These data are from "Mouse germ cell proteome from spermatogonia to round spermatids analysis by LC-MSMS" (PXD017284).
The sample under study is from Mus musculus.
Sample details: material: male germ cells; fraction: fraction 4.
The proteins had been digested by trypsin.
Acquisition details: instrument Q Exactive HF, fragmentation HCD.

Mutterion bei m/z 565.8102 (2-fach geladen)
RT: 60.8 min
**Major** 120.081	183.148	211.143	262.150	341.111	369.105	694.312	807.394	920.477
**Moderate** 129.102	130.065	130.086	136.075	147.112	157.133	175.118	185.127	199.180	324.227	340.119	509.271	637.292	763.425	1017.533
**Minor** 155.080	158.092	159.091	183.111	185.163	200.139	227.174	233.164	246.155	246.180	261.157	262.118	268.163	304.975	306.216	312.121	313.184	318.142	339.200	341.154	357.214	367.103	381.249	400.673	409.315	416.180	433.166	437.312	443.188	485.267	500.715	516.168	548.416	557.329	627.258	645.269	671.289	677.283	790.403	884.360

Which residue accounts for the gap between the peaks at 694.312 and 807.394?
The observed gap, 113.082, agrees with the residue mass of leucine or isoleucine (L/I), 113.084.

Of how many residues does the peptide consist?
Residues: 10.

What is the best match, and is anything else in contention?
LPLLGPYDSR (confidence 0.99)

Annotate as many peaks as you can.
{"imm(Y)": 136.075, "int. GP": 155.080, "y1-NH3": 158.092, "y1": 175.118, "a2": 183.148, "int. LL-CO": 199.180, "b2": 211.143, "int. LL": 227.174, "y2": 262.150, "int. LGP": 268.163, "b3-H2O": 306.216, "int. GPY": 318.142, "b3": 324.227, "int. PLLG": 381.249, "a4": 409.315, "b4": 437.312, "y9^2": 509.271, "y5": 637.292, "y6-NH3": 677.283, "y6": 694.312, "y7": 807.394, "y8": 920.477, "y9": 1017.533}